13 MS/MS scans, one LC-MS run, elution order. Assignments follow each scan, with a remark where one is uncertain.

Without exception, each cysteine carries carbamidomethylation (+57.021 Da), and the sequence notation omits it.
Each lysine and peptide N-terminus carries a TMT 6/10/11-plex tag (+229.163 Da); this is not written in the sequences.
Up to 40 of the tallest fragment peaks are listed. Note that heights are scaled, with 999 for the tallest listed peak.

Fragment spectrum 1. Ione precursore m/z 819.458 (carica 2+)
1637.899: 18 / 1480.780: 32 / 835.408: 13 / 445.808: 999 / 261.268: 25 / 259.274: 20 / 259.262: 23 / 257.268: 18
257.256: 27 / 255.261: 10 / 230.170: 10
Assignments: {"835.408": "y7", "1637.899": "prec", "230.170": "tag ion"}
Proposed peptide: TKDLVSCSNR
Conf.: weak

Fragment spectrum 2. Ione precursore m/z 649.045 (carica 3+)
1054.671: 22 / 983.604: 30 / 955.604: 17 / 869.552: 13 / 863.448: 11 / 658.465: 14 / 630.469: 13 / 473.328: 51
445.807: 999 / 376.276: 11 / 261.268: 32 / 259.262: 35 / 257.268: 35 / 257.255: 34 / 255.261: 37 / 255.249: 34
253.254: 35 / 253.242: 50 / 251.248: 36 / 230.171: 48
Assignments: {"376.276": "y1", "473.328": "y2", "863.448": "y5", "658.465": "b2", "869.552": "b4", "983.604": "b5", "630.469": "a2", "955.604": "a5", "230.171": "tag ion"}
Proposed peptide: AKPNNVCTEPK
Conf.: strong
Cleavages seen: 6 of 10
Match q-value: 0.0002

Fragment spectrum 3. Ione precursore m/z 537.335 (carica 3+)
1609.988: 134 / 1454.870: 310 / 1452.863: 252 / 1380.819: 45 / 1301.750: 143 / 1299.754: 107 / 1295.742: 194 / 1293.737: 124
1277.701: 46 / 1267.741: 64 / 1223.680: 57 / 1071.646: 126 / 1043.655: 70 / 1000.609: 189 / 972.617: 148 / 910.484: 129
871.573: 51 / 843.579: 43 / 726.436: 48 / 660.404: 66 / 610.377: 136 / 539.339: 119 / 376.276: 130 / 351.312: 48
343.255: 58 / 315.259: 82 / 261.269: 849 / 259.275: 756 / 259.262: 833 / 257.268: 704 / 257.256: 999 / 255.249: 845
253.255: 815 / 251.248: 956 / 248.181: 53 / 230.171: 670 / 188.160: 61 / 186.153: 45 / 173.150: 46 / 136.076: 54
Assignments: {"376.276": "y1", "539.339": "y2", "610.377": "y3", "910.484": "y6", "1267.741": "y7", "343.255": "b1", "871.573": "b4", "315.259": "a1", "843.579": "a4", "1609.988": "prec", "136.076": "imm Y", "230.171": "tag ion"}
Proposed peptide: LKGNEAYK
Conf.: strong
Cleavages seen: 6 of 7
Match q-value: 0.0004

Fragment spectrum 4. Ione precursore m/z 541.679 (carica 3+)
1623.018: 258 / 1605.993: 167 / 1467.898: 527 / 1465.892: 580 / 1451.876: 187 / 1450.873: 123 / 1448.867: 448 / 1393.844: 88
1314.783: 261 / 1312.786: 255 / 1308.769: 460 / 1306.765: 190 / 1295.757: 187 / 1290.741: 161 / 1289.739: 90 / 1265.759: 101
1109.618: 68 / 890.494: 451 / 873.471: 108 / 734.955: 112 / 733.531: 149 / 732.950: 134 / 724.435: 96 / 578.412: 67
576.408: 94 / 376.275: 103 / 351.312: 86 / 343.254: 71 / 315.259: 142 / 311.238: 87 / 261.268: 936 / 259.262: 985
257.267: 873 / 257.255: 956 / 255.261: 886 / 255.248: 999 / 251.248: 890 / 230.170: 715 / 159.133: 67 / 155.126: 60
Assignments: {"376.275": "y1", "733.531": "y2", "343.254": "b1", "890.494": "b5", "873.471": "b5-NH3", "315.259": "a1", "1623.018": "prec", "230.170": "tag ion"}
Proposed peptide: IREFDKK
Conf.: strong
Cleavages seen: 3 of 6
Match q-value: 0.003

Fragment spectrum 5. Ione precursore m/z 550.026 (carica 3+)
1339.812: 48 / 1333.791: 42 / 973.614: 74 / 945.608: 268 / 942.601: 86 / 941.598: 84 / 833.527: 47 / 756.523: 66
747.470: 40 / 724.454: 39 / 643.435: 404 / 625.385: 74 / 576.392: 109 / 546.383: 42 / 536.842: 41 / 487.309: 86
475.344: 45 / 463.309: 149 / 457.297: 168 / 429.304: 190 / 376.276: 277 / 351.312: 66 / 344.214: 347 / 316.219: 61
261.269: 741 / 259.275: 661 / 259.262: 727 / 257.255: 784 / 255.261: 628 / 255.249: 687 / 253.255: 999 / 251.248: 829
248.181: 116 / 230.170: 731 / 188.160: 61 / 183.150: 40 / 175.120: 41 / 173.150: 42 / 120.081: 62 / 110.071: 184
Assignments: {"376.276": "y1", "463.309": "y2", "576.392": "y3", "833.527": "y6", "973.614": "b5", "487.309": "b5^2", "536.842": "b6^2", "945.608": "a5", "230.170": "tag ion"}
Proposed peptide: KVESAVLSK
Conf.: strong
Cleavages seen: 5 of 8
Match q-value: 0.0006

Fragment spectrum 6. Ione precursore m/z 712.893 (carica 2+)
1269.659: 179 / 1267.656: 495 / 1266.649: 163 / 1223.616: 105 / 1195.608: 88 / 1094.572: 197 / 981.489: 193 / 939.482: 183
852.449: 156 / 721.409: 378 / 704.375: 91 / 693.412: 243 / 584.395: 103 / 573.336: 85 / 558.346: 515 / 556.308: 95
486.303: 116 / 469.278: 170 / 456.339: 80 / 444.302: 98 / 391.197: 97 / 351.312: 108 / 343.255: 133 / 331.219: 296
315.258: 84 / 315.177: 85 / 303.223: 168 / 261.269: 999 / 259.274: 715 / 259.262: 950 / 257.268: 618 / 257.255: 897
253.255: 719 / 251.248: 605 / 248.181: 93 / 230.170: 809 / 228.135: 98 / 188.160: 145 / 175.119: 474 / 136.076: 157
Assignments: {"175.119": "y1", "486.303": "y4", "573.336": "y5", "704.375": "y6", "981.489": "y8", "1094.572": "y9", "331.219": "b1", "444.302": "b2", "558.346": "b3", "721.409": "b4", "852.449": "b5", "939.482": "b6", "469.278": "y4-NH3", "556.308": "y5-NH3", "303.223": "a1", "693.412": "a4", "391.197": "internal INY", "136.076": "imm Y", "230.170": "tag ion"}
Proposed peptide: TINYMSPTIR
Conf.: very strong
Cleavages seen: 7 of 9
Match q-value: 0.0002

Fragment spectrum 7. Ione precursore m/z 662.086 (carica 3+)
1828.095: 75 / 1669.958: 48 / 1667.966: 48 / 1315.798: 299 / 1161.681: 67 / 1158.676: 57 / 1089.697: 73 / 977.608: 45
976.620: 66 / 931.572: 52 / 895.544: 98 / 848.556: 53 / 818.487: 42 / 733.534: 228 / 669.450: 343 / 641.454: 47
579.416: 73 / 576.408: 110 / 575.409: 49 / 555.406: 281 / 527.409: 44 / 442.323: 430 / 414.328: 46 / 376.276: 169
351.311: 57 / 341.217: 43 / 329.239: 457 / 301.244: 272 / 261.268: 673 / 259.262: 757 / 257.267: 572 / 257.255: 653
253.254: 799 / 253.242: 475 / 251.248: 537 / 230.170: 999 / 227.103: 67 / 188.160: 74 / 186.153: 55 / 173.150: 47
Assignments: {"376.276": "y1", "733.534": "y2", "848.556": "y3", "976.620": "y4", "1089.697": "y5", "1315.798": "y7", "329.239": "b1", "442.323": "b2", "555.406": "b3", "669.450": "b4", "895.544": "b6", "301.244": "a1", "414.328": "a2", "527.409": "a3", "641.454": "a4", "341.217": "internal LLN", "230.170": "tag ion"}
Proposed peptide: VLLNPEIQDKK
Conf.: very strong
Cleavages seen: 9 of 10
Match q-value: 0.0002

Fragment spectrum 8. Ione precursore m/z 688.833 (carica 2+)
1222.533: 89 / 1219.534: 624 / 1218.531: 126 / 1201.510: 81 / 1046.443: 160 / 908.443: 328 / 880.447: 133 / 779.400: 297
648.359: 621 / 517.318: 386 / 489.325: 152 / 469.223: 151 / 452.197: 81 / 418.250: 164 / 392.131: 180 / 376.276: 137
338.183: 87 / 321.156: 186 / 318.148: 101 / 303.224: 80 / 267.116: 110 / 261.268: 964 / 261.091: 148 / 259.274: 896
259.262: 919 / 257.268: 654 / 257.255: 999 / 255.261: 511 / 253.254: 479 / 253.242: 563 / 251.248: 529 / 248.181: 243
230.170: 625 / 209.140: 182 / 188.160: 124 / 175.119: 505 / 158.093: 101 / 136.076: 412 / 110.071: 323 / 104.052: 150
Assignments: {"175.119": "y1", "338.183": "y2", "469.223": "y3", "1046.443": "y8", "418.250": "b2", "517.318": "b3", "648.359": "b4", "779.400": "b5", "908.443": "b6", "158.093": "y1-NH3", "321.156": "y2-NH3", "452.197": "y3-NH3", "303.224": "a1", "489.325": "a3", "880.447": "a6", "318.148": "internal SVM", "392.131": "internal MME", "104.052": "imm M", "136.076": "imm Y", "230.170": "tag ion"}
Proposed peptide: TSVMMEMYR
Conf.: very strong
Cleavages seen: 8 of 8
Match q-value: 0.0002

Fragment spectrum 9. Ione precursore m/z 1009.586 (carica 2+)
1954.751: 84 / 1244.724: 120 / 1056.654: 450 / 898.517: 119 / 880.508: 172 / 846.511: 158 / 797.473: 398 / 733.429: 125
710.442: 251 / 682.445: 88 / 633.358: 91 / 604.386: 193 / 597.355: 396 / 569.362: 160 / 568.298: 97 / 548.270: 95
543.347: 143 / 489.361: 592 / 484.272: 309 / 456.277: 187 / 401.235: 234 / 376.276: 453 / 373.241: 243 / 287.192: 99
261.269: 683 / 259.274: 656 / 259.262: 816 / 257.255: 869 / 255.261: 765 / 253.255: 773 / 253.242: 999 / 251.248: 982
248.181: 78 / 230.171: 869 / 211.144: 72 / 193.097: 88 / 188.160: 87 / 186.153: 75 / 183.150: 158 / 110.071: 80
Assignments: {"376.276": "y1", "489.361": "y2", "604.386": "y3", "733.429": "y4", "846.511": "y5", "1056.654": "y7", "1244.724": "y9", "287.192": "b1", "401.235": "b2", "548.270": "b3", "484.272": "b3-CH4SO", "597.355": "b4-CH4SO", "710.442": "b5-CH4SO", "797.473": "b6-CH4SO", "898.517": "b7-CH4SO", "373.241": "a2", "568.298": "internal PILED", "230.171": "tag ion"}
Proposed peptide: GNM[Oxidation]LLSTPILEDIK
Conf.: very strong
Cleavages seen: 10 of 13
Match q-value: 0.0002

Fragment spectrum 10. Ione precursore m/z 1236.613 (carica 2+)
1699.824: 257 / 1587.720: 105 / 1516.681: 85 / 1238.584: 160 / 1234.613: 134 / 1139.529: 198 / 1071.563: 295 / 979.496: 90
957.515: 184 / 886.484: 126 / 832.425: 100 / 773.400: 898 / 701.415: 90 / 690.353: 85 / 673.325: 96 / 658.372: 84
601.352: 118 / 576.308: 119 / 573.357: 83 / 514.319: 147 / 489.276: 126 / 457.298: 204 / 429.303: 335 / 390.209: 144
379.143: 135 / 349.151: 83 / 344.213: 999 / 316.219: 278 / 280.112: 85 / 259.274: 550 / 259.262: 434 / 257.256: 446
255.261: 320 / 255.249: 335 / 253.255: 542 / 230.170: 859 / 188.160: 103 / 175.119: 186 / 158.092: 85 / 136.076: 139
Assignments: {"175.119": "y1", "390.209": "y4", "489.276": "y5", "576.308": "y6", "690.353": "y7", "832.425": "y9", "979.496": "y10", "1139.529": "y11", "1238.584": "y12", "1699.824": "y16", "344.213": "b1", "457.298": "b2", "514.319": "b3", "601.352": "b4", "658.372": "b5", "773.400": "b6", "886.484": "b7", "957.515": "b8", "1071.563": "b9", "158.092": "y1-NH3", "673.325": "y7-NH3", "316.219": "a1", "429.303": "a2", "573.357": "a4", "349.151": "internal ANY", "379.143": "internal CFA", "136.076": "imm Y", "230.170": "tag ion"}
Proposed peptide: NIGSGDIANYVCFAANSVGTGR
Conf.: very strong
Cleavages seen: 18 of 21
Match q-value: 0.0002

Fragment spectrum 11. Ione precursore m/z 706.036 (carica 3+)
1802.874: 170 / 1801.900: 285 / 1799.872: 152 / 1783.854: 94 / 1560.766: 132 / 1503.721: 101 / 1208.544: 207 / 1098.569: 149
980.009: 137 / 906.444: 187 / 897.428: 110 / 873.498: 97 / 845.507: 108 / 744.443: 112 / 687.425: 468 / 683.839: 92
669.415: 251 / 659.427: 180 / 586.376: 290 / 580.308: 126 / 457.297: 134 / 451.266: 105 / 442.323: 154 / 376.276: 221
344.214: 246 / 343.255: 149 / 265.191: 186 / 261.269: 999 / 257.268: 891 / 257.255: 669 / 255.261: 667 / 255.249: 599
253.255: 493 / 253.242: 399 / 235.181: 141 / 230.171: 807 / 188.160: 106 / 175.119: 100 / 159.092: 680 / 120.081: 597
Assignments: {"175.119": "y1", "451.266": "y3", "580.308": "y4", "897.428": "y7", "343.255": "b1", "442.323": "b2", "586.376": "b4", "687.425": "b5", "873.498": "b6", "669.415": "b5-H2O", "659.427": "a5", "845.507": "a6", "120.081": "imm F", "159.092": "imm W", "230.171": "tag ion"}
Proposed peptide: LVGSTWFQATTDEYIR
Conf.: very strong
Cleavages seen: 9 of 15
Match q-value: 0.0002

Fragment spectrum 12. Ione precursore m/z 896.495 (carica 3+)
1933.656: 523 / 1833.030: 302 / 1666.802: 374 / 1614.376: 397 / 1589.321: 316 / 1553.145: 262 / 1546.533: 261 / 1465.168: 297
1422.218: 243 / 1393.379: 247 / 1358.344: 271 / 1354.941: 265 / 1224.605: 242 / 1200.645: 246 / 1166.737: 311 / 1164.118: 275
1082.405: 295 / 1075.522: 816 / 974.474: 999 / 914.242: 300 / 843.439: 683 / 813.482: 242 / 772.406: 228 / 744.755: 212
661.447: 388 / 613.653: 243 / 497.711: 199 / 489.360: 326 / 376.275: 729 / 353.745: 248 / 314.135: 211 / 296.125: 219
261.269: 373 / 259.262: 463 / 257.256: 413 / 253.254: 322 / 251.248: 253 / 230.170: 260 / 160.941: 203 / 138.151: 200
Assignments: {"376.275": "y1", "489.360": "y2", "661.447": "y4", "772.406": "b5", "843.439": "b6", "974.474": "b7", "1075.522": "b8", "296.125": "internal PSE-H2O", "314.135": "internal PSE", "230.170": "tag ion"}
Proposed peptide: QDIEGAMTPSEVANALGLTAIK
Conf.: strong
Cleavages seen: 7 of 21
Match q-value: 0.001

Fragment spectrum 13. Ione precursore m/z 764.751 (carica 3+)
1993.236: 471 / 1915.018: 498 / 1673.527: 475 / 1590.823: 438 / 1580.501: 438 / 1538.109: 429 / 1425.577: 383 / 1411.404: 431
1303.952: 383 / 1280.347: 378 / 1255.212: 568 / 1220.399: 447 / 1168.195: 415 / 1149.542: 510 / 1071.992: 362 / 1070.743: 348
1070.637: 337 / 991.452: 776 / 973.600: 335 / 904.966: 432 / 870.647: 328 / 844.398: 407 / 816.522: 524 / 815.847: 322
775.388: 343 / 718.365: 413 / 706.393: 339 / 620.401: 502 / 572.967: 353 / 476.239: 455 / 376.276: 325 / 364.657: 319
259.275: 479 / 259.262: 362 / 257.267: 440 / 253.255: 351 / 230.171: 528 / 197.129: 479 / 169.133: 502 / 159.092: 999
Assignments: {"376.276": "y1", "620.401": "y3", "816.522": "y5", "476.239": "b2", "718.365": "b4", "775.388": "b5", "1915.018": "y15-NH3", "159.092": "imm W", "230.171": "tag ion"}
Proposed peptide: MDIEGSEWVSIPVMIK
Conf.: strong
Cleavages seen: 6 of 15
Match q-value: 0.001

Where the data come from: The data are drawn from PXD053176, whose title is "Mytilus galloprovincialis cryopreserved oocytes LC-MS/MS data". Material from Mytilus galloprovincialis was analysed. Sample conditions: material: oocytes; multiplexed conditions: seawater control, DMSO 1.5 M, ethylene glycol 1.5 M, each cryoprotectant with flash freezing or monitored slow freezing; fraction: 6. The protease used was trypsin. Data were collected on LTQ Orbitrap Elite.